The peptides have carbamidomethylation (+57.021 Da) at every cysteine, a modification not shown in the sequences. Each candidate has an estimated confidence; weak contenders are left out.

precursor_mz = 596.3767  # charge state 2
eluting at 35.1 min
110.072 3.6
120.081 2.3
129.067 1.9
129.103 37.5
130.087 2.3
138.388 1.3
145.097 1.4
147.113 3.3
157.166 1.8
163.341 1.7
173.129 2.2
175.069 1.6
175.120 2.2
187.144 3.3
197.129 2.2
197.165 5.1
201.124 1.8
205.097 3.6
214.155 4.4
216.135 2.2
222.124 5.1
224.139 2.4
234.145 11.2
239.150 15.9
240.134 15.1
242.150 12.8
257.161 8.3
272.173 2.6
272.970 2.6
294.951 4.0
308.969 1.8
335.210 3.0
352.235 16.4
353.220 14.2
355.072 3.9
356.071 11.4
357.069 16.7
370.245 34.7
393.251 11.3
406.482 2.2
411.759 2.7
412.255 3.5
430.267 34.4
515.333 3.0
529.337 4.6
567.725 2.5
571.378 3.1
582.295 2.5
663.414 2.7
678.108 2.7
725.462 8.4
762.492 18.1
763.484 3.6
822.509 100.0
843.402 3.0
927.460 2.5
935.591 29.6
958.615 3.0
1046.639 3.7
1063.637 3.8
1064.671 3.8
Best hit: KQLPPVVPVSK
Reliability: high, 99%
Bonds covered: 8 of 10; Protein: Telethonin (TCAP, O15273); Protein positions: 138-148; Taxon: Homo sapiens; Measured neutral mass: 1190.739 Da
Peak annotations: 822.509 -> y8, 129.103 -> y1-H2O, 370.245 -> b3, 430.267 -> y4, 935.591 -> y9, 762.492 -> b7, 352.235 -> b3-H2O, 239.150 -> b2-H2O, 240.134 -> b2-NH3, 353.220 -> b3-NH3, 242.150 -> int QL, 393.251 -> int PPVV, 234.145 -> y2, 725.462 -> y7, 257.161 -> b2, 529.337 -> y5, 214.155 -> int QL-CO, 1063.637 -> y10, 1046.639 -> y10-NH3, 412.255 -> y4-H2O, 147.113 -> y1, 958.615 -> b9, 411.759 -> y8 2+, 663.414 -> b6, 130.087 -> y1-NH3, 216.135 -> y2-H2O, 197.129 -> int PV

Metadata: Sample: Homo sapiens. Which fragmentation method? HCD.